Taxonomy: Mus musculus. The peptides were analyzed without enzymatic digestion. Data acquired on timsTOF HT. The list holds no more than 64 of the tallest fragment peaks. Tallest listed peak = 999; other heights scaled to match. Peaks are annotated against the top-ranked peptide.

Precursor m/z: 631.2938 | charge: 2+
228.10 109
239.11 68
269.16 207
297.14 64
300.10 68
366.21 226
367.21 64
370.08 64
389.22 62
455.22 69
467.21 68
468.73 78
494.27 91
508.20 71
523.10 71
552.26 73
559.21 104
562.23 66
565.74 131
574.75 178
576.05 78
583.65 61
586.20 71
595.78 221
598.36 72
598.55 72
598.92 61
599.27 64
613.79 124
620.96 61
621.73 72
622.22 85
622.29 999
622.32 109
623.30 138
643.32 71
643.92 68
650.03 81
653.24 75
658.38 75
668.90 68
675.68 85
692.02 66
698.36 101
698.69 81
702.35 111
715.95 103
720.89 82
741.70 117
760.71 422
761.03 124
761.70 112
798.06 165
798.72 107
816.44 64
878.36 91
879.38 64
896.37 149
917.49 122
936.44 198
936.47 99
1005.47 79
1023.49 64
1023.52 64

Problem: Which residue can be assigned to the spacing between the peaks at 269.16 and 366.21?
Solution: Taking the difference yields 97.05, in agreement with proline (P), residue mass 97.05.

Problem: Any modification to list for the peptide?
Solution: No, none.

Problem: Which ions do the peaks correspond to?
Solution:
269.16: y2 +HL
366.21: y3 +P
494.27: y5 +GA
936.44: y9
468.73: y9 2+
239.11: b2 +HT
896.37: b9
565.74: b11 2+ +PH
1005.47: y10-H2O
878.36: b9-H2O
622.29: parent-H2O 2+

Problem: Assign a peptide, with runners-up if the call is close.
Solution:
- HTSPESEGAPHL: confident

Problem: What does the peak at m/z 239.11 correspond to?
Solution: For m/z 239.11, the assignment is b2: the first 2 residues (HT), charge 1+.